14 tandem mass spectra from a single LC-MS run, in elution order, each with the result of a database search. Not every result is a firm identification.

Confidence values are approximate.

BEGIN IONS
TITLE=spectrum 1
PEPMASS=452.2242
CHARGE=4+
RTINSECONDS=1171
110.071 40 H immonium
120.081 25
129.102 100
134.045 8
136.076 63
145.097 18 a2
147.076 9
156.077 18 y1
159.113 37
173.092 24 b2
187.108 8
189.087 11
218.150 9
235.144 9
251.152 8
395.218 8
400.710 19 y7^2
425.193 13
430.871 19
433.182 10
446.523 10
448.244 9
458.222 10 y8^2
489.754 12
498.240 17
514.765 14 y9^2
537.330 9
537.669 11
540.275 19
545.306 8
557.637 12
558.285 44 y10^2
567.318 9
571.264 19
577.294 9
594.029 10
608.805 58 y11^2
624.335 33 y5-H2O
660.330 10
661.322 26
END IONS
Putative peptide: TASGSSVTSLDGTRSRSH
Confidence: 0.90
Close rivals: none in contention
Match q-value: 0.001 | Protein match: Protein NDRG1 (NDRG1, Q92597) | Observed mass: 1804.868 Da | Stretches of unproven order: T1-A2, S3-V7, G12-S17

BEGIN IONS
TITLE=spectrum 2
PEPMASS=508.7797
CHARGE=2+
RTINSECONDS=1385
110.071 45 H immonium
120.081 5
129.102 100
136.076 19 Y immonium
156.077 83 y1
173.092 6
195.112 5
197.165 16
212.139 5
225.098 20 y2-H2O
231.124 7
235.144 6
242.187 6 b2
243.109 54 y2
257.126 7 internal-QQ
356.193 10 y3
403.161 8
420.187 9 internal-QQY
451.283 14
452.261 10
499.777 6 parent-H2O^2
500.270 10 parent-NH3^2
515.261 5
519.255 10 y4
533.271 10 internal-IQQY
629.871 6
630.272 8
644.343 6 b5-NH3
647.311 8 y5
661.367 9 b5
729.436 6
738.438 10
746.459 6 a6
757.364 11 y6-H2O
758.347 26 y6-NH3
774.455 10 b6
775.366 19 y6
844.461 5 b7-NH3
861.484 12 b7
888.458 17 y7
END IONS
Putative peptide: KIQQYISH
Confidence: 0.99
Close rivals: none in contention
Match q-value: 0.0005 | Protein match: Endoribonuclease LACTB2 (LACTB2, Q53H82) | Observed mass: 1015.545 Da | Stretches of unproven order: none

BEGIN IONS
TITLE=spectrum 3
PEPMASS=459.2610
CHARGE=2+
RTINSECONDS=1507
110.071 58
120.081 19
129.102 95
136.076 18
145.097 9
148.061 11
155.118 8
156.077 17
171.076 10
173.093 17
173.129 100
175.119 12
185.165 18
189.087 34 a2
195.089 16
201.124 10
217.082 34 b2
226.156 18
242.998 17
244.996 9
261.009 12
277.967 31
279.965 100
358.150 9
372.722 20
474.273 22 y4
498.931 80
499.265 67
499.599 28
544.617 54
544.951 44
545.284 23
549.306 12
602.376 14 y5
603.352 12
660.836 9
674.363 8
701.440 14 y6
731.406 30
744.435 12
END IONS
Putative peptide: SEVKPKMV
Confidence: 0.90
Close rivals: none in contention
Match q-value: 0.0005 | Protein match: DNA replication licensing factor MCM7 (MCM7, P33993) | Observed mass: 916.507 Da | Stretches of unproven order: S1-E2, P5-V8

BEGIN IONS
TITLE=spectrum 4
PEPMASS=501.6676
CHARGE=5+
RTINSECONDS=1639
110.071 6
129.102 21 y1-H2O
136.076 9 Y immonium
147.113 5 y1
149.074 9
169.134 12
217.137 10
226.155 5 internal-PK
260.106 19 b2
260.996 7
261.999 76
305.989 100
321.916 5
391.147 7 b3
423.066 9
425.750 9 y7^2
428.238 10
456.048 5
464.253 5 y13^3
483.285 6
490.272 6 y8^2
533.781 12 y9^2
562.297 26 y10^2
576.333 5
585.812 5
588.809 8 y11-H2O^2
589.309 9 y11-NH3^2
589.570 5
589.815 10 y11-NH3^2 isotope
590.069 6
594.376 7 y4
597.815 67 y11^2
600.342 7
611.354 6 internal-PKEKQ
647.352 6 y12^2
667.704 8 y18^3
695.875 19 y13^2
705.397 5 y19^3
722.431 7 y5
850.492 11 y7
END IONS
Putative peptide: MQMLPKEKQPVAGSEGAQYRKK
Confidence: 0.99
Close rivals: none in contention
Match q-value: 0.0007 | Protein match: Testin (TES, Q9UGI8) | Observed mass: 2503.302 Da | Stretches of unproven order: M1-Q2, P5-Q9, G16-A17, Y19-K21

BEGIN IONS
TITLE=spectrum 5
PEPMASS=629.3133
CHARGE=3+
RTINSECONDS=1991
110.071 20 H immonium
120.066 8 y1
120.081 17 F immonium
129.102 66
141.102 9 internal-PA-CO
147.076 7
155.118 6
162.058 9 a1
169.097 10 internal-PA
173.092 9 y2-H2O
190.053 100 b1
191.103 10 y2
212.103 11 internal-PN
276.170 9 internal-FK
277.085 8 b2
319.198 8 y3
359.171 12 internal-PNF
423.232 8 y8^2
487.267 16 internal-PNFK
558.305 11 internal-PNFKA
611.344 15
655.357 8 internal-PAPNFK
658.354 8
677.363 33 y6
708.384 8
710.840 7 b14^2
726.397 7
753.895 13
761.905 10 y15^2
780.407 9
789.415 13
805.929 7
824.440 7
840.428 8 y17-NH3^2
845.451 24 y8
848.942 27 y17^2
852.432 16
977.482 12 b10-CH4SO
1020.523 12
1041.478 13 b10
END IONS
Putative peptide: [+42.0106]-M[+15.9949]SSGNAKIGHPAPNFKAT
Confidence: 0.99
Close rivals: none in contention
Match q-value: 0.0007 | Protein match: Peroxiredoxin-1 (PRDX1, Q06830) | Observed mass: 1884.918 Da | Stretches of unproven order: G4-H10, P11-A12, P13-N14

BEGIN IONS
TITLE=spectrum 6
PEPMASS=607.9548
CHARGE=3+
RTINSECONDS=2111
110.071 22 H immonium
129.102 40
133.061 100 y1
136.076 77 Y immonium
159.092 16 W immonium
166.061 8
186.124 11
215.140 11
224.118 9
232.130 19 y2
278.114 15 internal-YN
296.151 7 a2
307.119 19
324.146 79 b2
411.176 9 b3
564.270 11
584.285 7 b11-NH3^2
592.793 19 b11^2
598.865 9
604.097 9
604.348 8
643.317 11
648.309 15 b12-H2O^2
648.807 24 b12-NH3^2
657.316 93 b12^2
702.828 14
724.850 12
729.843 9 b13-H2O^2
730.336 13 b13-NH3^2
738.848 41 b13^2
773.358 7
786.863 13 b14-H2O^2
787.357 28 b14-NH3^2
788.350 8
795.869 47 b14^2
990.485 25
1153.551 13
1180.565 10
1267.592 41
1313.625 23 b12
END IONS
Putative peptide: WHSSLARTSSAEYNVN
Confidence: 0.90
Close rivals: none in contention
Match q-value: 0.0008 | Protein match: Fatty acid synthase (FASN, P49327) | Observed mass: 1820.843 Da | Stretches of unproven order: W1-H2, S4-A11

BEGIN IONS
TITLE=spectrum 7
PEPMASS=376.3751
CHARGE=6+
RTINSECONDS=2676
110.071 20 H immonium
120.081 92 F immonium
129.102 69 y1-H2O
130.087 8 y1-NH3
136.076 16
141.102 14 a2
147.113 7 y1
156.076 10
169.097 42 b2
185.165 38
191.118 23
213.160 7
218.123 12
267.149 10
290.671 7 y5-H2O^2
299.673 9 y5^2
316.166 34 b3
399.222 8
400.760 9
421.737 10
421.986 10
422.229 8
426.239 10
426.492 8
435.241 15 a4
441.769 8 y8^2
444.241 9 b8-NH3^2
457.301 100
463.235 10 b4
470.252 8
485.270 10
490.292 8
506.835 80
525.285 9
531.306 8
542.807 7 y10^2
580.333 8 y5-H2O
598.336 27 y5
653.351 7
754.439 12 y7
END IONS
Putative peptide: PAFFAEKLHQAMKGVGTRHK
Confidence: 0.90
Close rivals: none in contention
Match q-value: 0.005 | Protein match: Annexin A1 (ANXA1, P04083) | Observed mass: 2252.207 Da | Stretches of unproven order: P1-A2, A5-Q10, A11-M12, G14-V15, G16-H19

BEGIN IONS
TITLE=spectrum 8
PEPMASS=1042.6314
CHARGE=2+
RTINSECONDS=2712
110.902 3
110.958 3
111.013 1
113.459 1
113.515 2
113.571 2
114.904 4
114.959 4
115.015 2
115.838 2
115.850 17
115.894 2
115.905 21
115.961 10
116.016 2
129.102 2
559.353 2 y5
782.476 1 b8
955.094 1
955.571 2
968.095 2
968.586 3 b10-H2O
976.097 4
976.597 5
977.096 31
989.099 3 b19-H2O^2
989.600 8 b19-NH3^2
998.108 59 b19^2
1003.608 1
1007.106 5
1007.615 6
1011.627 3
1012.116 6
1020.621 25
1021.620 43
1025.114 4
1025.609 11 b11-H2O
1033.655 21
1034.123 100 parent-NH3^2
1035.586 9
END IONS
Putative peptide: GKVKVGVNGFGRIGRLVTRA
Confidence: 0.60
Close rivals: other (0.40)
Observed mass: 2083.248 Da

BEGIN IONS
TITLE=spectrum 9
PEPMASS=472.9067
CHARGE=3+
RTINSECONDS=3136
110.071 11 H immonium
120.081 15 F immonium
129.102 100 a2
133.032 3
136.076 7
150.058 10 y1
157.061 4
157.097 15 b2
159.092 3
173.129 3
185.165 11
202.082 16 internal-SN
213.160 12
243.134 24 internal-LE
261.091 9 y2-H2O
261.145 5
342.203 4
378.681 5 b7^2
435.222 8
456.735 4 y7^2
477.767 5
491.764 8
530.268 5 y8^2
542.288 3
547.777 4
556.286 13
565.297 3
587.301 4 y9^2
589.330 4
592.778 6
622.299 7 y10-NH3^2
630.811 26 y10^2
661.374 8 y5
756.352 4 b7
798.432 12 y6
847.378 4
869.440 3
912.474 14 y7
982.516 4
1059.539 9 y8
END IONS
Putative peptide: GVSNFNHRLLEM
Confidence: 0.99
Close rivals: none in contention
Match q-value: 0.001 | Protein match: Aldo-keto reductase family 1 member C2 (AKR1C2, P52895) | Observed mass: 1415.698 Da | Stretches of unproven order: G1-V2, R8-E11

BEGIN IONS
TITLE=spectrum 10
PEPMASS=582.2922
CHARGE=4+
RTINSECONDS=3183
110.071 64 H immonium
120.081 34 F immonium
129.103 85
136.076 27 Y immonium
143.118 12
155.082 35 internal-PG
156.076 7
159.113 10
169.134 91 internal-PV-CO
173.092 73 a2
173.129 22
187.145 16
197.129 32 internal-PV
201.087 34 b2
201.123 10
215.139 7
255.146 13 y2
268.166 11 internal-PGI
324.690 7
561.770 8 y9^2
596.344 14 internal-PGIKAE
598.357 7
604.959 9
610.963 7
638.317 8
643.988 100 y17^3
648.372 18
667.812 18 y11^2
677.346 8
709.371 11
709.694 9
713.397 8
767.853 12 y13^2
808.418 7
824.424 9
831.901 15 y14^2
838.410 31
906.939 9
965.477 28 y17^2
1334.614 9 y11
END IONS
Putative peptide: AEPVPGIKAEPDESNARYFHV
Confidence: 0.90
Close rivals: none in contention
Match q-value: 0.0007 | Observed mass: 2325.140 Da | Stretches of unproven order: A1-E2, P3-V4, P5-I7, A9-E10, P11-D12, E13-F19, H20-V21

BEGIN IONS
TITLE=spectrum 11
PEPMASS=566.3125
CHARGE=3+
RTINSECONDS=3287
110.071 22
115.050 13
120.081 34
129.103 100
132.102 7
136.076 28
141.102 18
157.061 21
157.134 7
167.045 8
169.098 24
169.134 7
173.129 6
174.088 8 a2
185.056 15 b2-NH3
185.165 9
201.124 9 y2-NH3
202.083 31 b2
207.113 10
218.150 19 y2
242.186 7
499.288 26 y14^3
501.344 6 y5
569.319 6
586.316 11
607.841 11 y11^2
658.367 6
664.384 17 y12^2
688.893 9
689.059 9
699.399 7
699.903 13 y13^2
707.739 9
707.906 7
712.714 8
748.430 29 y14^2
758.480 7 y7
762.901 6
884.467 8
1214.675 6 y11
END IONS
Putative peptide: SNPALNDNLEKGLLKA
Confidence: 0.90
Close rivals: none in contention
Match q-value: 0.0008 | Protein match: Chloride intracellular channel protein 1 (CLIC1, O00299) | Observed mass: 1695.916 Da | Stretches of unproven order: S1-N2, N6-L9, E10-K11, G12-L14, K15-A16

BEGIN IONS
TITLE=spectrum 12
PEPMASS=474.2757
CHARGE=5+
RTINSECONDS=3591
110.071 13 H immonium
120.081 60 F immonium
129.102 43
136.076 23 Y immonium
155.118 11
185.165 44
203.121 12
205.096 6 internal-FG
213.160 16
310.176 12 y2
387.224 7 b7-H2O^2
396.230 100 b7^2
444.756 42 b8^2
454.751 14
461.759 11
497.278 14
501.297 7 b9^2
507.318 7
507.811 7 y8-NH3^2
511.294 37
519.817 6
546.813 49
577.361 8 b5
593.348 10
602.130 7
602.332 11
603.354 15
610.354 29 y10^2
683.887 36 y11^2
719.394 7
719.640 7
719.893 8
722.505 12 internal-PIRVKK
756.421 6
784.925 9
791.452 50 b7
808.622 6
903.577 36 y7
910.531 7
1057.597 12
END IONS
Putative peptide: HRLAVVDPLFGMQPIRVKKY
Confidence: 0.90
Close rivals: none in contention
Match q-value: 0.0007 | Protein match: Asparagine synthetase [glutamine-hydrolyzing] (ASNS, P08243) | Observed mass: 2366.342 Da | Stretches of unproven order: H1-V5, V6-D7, G11-Q13, P14-K18, K19-Y20

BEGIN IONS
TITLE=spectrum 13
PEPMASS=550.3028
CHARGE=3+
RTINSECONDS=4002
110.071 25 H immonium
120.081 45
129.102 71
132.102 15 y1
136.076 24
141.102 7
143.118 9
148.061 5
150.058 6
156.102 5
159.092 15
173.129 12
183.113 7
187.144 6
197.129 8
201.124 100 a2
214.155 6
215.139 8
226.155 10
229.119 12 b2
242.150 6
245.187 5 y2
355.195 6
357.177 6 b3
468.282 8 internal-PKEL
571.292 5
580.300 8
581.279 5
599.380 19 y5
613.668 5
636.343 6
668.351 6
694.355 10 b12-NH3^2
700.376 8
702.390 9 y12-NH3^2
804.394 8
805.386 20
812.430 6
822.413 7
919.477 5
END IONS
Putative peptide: DIQLLTHNDPKELL
Confidence: 0.90
Close rivals: none in contention
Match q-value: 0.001 | Protein match: Glutamate--cysteine ligase regulatory subunit (GCLM, P48507) | Observed mass: 1647.887 Da | Stretches of unproven order: D1-I2, L4-D9, P10-E12

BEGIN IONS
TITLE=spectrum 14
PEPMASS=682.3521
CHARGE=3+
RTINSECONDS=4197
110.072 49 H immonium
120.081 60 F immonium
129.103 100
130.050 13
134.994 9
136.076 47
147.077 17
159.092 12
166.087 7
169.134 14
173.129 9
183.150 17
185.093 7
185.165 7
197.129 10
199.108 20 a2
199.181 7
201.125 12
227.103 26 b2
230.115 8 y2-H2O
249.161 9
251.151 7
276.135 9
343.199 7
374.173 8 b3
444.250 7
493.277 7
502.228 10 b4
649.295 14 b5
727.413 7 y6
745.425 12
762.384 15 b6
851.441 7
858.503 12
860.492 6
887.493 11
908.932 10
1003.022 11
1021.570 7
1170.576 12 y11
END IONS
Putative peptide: PEFQFLIGDEAATHLKQT
Confidence: 0.90
Close rivals: none in contention
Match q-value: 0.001 | Protein match: Mannose-6-phosphate isomerase (MPI, P34949) | Observed mass: 2044.034 Da | Stretches of unproven order: P1-E2, G8-A12, T13-T18

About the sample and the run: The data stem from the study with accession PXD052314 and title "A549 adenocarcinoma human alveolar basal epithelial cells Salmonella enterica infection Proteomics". Organisms in this study: Escherichia coli and Homo sapiens. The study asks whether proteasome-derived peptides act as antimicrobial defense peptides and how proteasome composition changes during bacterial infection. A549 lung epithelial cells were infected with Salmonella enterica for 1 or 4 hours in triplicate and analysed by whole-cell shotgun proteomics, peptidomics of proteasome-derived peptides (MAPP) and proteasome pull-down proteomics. Conditions of this sample: strain: A549; material: cells. Sample preparation did not include digestion with a protease. Acquisition details: instrument Orbitrap Exploris 480, fragmentation HCD.